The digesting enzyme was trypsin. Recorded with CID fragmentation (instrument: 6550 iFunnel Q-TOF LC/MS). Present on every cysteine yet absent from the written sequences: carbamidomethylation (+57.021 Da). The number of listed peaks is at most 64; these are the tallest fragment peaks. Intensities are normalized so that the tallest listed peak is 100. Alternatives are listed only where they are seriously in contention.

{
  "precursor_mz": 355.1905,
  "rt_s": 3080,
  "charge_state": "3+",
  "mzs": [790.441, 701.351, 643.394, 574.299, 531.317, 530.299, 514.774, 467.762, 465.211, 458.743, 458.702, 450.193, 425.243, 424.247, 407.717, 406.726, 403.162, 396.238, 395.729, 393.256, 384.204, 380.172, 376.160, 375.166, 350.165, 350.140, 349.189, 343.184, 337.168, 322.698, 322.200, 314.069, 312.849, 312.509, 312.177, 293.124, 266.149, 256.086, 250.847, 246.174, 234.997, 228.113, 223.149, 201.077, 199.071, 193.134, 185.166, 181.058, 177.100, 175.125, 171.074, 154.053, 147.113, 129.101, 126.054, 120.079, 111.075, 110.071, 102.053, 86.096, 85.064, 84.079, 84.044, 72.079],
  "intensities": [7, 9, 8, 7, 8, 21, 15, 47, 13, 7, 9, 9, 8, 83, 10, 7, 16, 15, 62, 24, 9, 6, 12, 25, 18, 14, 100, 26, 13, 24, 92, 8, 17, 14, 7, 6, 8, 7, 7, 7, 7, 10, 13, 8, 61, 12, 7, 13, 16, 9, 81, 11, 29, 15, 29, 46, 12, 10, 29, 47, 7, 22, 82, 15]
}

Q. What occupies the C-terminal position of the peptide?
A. Residue: lysine (K).

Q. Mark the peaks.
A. precursor-H2O^3+ 349.189, y5^2+ 322.200, y7^2+ 424.247, immonium E-H2O 84.044, y6^2+ 395.729, b2-H2O 199.071, immonium L/I 86.096, y8^2+ 467.762, immonium F 120.079, y1 147.113, a1 102.053, y3 393.256, b4-H2O 403.162, y1-H2O 129.101, immonium V 72.079, immonium H 110.071, internal HFV 384.204, y5 643.394, y8^3+ 312.177

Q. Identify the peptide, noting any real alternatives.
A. ESGFLHFVK [very high, 99%]